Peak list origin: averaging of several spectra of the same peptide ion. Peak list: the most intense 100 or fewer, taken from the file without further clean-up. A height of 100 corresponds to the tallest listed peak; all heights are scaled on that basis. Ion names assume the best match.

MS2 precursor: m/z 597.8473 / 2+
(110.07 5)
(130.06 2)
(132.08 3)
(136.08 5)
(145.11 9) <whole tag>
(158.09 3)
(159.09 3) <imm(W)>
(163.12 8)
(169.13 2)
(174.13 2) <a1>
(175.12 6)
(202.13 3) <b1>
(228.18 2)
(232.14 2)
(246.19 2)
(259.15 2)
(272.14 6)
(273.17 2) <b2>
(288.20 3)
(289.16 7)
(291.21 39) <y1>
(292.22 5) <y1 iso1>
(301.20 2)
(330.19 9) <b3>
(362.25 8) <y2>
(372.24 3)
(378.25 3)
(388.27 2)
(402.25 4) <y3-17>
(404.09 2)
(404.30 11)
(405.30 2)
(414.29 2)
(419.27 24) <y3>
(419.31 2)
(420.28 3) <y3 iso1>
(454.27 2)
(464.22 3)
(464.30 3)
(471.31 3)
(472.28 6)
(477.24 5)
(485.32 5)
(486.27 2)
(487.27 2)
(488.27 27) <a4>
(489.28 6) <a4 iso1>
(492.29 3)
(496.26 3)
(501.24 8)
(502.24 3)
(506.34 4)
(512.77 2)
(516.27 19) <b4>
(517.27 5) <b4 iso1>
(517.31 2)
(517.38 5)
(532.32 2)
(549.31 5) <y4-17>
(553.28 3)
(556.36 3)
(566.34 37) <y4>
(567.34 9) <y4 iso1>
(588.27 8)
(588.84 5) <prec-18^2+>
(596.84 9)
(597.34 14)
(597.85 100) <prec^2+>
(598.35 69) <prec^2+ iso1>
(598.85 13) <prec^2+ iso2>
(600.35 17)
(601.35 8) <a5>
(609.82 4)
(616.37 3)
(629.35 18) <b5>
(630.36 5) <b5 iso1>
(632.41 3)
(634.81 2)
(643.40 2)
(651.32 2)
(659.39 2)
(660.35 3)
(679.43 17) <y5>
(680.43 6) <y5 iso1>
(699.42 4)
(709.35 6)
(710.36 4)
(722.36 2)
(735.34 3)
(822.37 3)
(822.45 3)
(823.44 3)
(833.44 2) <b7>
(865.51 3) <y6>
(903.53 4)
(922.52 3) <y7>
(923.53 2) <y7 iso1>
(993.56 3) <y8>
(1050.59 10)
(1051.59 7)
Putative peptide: [iTRAQ4plex]-GAGWLFGAK[iTRAQ4plex]
Probability correct: 99%
Other contenders: nothing close
Modified residues: an iTRAQ 4-plex tag on the N-terminus and an iTRAQ 4-plex tag on K9
Theoretical neutral mass: 1193.6801 Da

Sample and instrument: Sample: Plasmodium falciparum. Peptide fragmentation: HCD.